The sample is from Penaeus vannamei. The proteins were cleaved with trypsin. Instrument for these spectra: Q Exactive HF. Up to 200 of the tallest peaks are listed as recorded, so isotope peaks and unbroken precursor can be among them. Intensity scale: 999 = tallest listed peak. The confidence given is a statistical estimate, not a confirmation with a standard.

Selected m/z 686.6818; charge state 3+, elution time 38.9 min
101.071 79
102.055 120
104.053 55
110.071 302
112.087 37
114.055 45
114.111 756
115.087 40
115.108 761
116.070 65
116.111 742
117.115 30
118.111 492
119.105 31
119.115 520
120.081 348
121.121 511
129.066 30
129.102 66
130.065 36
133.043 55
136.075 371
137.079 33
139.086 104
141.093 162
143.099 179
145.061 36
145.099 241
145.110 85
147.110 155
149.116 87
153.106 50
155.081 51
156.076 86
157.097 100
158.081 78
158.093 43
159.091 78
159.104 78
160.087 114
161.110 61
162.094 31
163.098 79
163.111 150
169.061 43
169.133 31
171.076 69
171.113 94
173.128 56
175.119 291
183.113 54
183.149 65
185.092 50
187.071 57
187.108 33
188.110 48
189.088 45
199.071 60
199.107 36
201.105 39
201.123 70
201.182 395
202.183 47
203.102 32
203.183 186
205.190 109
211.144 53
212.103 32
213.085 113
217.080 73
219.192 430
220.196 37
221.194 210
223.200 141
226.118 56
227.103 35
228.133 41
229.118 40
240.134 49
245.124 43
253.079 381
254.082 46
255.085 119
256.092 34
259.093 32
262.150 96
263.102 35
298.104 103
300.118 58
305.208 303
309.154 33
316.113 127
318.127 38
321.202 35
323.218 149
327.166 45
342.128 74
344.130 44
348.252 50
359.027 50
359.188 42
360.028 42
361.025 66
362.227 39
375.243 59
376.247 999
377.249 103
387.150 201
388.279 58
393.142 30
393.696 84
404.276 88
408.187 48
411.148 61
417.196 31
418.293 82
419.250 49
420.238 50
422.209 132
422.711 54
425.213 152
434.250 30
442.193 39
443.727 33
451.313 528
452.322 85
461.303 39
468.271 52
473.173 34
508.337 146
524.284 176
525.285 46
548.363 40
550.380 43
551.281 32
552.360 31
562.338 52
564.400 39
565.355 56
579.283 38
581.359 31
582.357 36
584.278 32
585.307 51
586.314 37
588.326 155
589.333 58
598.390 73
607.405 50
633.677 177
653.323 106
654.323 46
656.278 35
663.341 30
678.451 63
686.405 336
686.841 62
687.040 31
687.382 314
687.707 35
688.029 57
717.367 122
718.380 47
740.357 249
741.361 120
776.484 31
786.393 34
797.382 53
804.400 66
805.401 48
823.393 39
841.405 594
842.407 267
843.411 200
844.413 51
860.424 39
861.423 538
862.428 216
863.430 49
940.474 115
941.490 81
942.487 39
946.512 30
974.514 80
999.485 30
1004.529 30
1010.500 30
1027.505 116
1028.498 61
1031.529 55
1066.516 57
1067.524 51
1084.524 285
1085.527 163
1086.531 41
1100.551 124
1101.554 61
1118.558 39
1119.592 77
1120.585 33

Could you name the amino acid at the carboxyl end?
Arginine, R.

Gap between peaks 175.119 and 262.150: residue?
The interval measures 87.031 and matches serine (S), residue mass 87.032.

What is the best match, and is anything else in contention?
(itraq8)-APDESGLGSVTSEVYSR [high, 99%]

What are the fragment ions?
y1 +R: 175.119
y2 +S: 262.150
y3 +Y: 425.213
y4 +V: 524.284
y5 +E: 653.323
y5 2+: 327.166
y6 +S: 740.357
y7 +T: 841.405
y8 +V: 940.474
y9 +S: 1027.505
y10 +G: 1084.524
b1 +(itraq8)-A: 376.247
b3 +PD: 588.326
b4 +E: 717.367
b5 +S: 804.400
b6 +G: 861.423
b7 +L: 974.514
b8 +G: 1031.529
b9 +S: 1118.558
y1-NH3: 158.093
y2-NH3: 245.124
y3-NH3: 408.187
y7-H2O: 823.393
y10-H2O: 1066.516
b5-H2O: 786.393
b9-H2O: 1100.551
a1: 348.252
a7: 946.512
int(GLG): 228.133
int(TSE-H2O): 300.118
int(TSE): 318.127
int(PDE): 342.128
int(VTSE): 417.196
imm. E: 102.055
imm. R-NH3: 112.087
imm. Y: 136.075
tag reporter: 114.111
tag reporter: 115.108
tag reporter: 116.111
tag reporter: 117.115
tag reporter: 118.111
tag reporter: 119.105
tag reporter: 119.115
tag reporter: 121.121
imm. Y isotope: 137.079
b1 isotope: 377.249
y4 isotope: 525.285
b3 isotope: 589.333
y5 isotope: 654.323
y6 isotope: 741.361
b5 isotope: 805.401
y7 isotope: 842.407
y7 2nd isotope: 843.411
y7 3rd isotope: 844.413
b6 isotope: 862.428
b6 2nd isotope: 863.430
y10-H2O isotope: 1067.524
y10 isotope: 1085.527
y10 2nd isotope: 1086.531
b9-H2O isotope: 1101.554

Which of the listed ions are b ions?
b1, b3, b4, b5, b6, b7, b8 and b9.

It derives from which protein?
Putative ceramide-1-phosphate transfer protein (C7M84_002231, A0A3R7MCL1), residues 43 to 59.